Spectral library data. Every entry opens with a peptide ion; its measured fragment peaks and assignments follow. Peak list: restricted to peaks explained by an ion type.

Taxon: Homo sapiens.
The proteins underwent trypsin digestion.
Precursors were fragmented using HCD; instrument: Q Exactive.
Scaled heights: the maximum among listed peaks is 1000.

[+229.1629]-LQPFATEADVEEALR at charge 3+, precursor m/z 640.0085
120.081 (25) [immonium F]
155.082 (37) [int AT-H2O]
157.134 (15) [int AL-CO]
158.092 (41) [y1-NH3]
173.092 (24) [int AT]
175.119 (165) [y1]
183.076 (22) [int EA-H2O]
185.129 (14) [int AL]
187.071 (12) [int AD]
187.108 (39) [int DV-CO]
201.087 (22) [int EA]
201.124 (13) [int VE-CO]
203.103 (48) [int TE-CO]
213.087 (29) [int TE-H2O]
215.103 (21) [int DV]
217.134 (114) [int PF-CO]
229.118 (34) [int VE]
230.170 (123) [intact tag]
231.098 (65) [int TE]
241.082 (27) [int EE-H2O]
245.128 (26) [int PF]
259.092 (32) [int EE]
271.176 (38) [y2-NH3]
284.124 (31) [int ATE-H2O]
288.203 (37) [y2]
298.103 (18) [int EAD-H2O]
302.135 (12) [int ATE]
312.120 (23) [int EEA-H2O]
315.260 (59) [a1]
316.115 (14) [int EAD]
316.166 (13) [int PFA]
330.130 (26) [int EEA]
342.213 (27) [y3-NH3]
343.254 (219) [b1]
358.160 (18) [int VEE]
359.240 (97) [y3]
417.161 (12) [int TEAD]
443.318 (65) [a2]
454.286 (22) [b2-NH3]
470.273 (11) [y4-H2O]
471.258 (13) [y4-NH3]
471.313 (1000) [b2]
488.283 (123) [y4]
568.366 (30) [b3]
599.315 (23) [y5-H2O]
617.325 (171) [y5]
687.441 (75) [a4]
715.435 (198) [b4]
716.393 (173) [y6]
758.477 (49) [a5]
786.472 (135) [b5]
814.394 (14) [y7-NH3]
831.421 (163) [y7]
869.509 (68) [b6-H2O]
887.519 (36) [b6]
902.458 (185) [y8]
1013.492 (26) [y9-H2O]
1016.563 (16) [b7]
1031.500 (58) [y9]
1132.548 (58) [y10]
1202.628 (24) [b9]
1203.585 (34) [y11]
Posterior probability: 0.99

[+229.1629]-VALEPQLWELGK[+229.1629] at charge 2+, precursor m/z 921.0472
159.092 (58) [immonium W]
226.119 (144) [int PQ]
230.170 (1000) [intact tag]
301.244 (212) [a1]
329.239 (379) [b1]
339.203 (105) [int PQL]
372.280 (97) [a2]
376.276 (237) [y1]
400.276 (539) [b2]
429.214 (16) [int LWE]
433.298 (266) [y2]
485.364 (93) [a3]
513.361 (389) [b3]
543.310 (174) [y7-NH3²⁺]
546.382 (276) [y3]
614.408 (135) [a4]
642.403 (619) [b4]
654.324 (57) [int PQLWE]
675.425 (184) [y4]
756.933 (20) [y11²⁺]
839.518 (25) [a6]
861.503 (171) [y5]
867.517 (101) [b6]
952.602 (19) [a7]
974.590 (114) [y6]
980.600 (104) [b7]
1102.655 (21) [y7]
1166.679 (23) [b8]
1181.692 (22) [y8-H2O]
1199.699 (406) [y8]
1295.723 (73) [b9]
1328.739 (40) [y9]
1441.834 (40) [y10]
1512.863 (102) [y11]
Posterior probability: 0.99

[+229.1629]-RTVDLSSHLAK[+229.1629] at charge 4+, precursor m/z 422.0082
193.639 (27) [b1²⁺]
201.123 (28) [int TV]
223.155 (22) [int HL-CO]
230.170 (266) [intact tag]
244.163 (32) [b2²⁺]
251.150 (12) [int HL]
293.697 (11) [b3²⁺]
342.205 (21) [b4-H2O²⁺]
349.232 (27) [y4²⁺]
351.210 (616) [b4²⁺]
375.879 (28) [b8³⁺]
376.275 (335) [y1]
407.753 (81) [b5²⁺]
430.287 (24) [y2-NH3]
436.262 (44) [y6²⁺]
442.263 (122) [b6-H2O²⁺]
447.312 (1000) [y2]
451.268 (264) [b6²⁺]
470.292 (58) [b2-NH3]
485.779 (311) [b7-H2O²⁺]
494.784 (347) [b7²⁺]
554.309 (27) [b8-H2O²⁺]
560.396 (285) [y3]
563.315 (53) [b8²⁺]
569.361 (21) [b3-NH3]
684.388 (99) [b4-NH3]
701.414 (110) [b4]
797.472 (22) [b5-NH3]
814.501 (31) [b5]
883.518 (27) [b6-H2O]
884.511 (12) [b6-NH3]
901.529 (50) [b6]
960.567 (98) [a7]
970.553 (94) [b7-H2O]
988.562 (100) [b7]
Posterior probability: 0.99

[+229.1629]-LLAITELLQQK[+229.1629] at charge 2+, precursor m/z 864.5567
157.133 (25) [int LA-CO]
185.129 (21) [int LA]
230.170 (1000) [intact tag]
231.098 (32) [int TE]
298.212 (19) [int LAI]
315.260 (280) [a1]
326.171 (20) [int ITE-H2O]
343.254 (570) [b1]
344.182 (41) [int ITE]
376.276 (386) [y1]
415.219 (33) [int AITE]
428.343 (72) [a2]
456.338 (518) [b2]
457.267 (21) [int ITEL]
485.792 (25) [y6-NH3²⁺]
487.307 (59) [y2-NH3]
499.382 (58) [a3]
504.335 (243) [y2]
527.376 (581) [b3]
612.467 (41) [a4]
614.384 (30) [y3-H2O]
615.365 (60) [y3-NH3]
632.393 (218) [y3]
640.460 (259) [b4]
723.496 (32) [b5-H2O]
741.507 (112) [b5]
745.478 (169) [y4]
842.551 (56) [a6]
852.539 (84) [b6-H2O]
855.547 (23) [precursor-H2O²⁺]
856.044 (36) [precursor-NH3²⁺]
856.548 (43) [precursor-NH3²⁺+i]
858.561 (131) [y5]
870.550 (294) [b6]
955.639 (23) [a7]
970.579 (203) [y6-NH3]
983.635 (207) [b7]
987.602 (76) [y6]
1071.630 (22) [y7-NH3]
1088.652 (178) [y7]
1096.719 (108) [b8]
1201.738 (99) [y8]
1224.774 (36) [b9]
1272.773 (115) [y9]
1352.834 (21) [b10]
1368.835 (11) [y10-NH3]
1385.856 (103) [y10]
Posterior probability: 0.99